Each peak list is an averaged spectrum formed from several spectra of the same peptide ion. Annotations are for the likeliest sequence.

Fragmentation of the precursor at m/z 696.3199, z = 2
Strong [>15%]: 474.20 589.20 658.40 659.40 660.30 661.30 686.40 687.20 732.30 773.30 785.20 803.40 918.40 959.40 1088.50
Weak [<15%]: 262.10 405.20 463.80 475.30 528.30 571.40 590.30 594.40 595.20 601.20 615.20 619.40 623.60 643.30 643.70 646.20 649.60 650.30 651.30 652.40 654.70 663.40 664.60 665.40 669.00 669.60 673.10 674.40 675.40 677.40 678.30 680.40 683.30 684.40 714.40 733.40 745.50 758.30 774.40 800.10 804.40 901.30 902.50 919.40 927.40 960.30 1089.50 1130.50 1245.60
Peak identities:
* 262.10 = y_2 +DK
* 474.20 = y_4 +PD
* 589.20 = y_5 +D
* 660.30 = y_6 +A
* 773.30 = y_7 +L
* 902.50 = y_8 +E
* 959.40 = y_9 +G
* 1088.50 = y_10 +E
* 594.40 = y_11++ +V
* 619.40 = b_6
* 732.30 = b_7 +L
* 803.40 = b_8 +A
* 918.40 = b_9 +D
* 1130.50 = b_11 +PD
* 1245.60 = b_12 +D
* 643.30 = y_6-NH3
* 601.20 = b_6-H2O
* 714.40 = b_7-H2O
* 405.20 = a_4
* 687.20 = p-H2O++
* 475.30 = y_4 isotope
* 590.30 = y_5 isotope
* 661.30 = y_6 isotope
* 733.40 = b_7 isotope
* 774.40 = y_7 isotope
* 804.40 = b_8 isotope
* 919.40 = b_9 isotope
* 960.30 = y_9 isotope
* 1089.50 = y_10 isotope
Top hit: GFVEGELADPDDK
Estimated confidence: very high, 99%
Elemental formula: C60H90N14O24; Calculated mass: 1390.6252 Da; Explained intensity: 69%

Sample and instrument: The sample was prepared from Schizosaccharomyces pombe. Precursor fragmentation: CID. Fragments were measured at unit resolution, so match them within 0.5 m/z.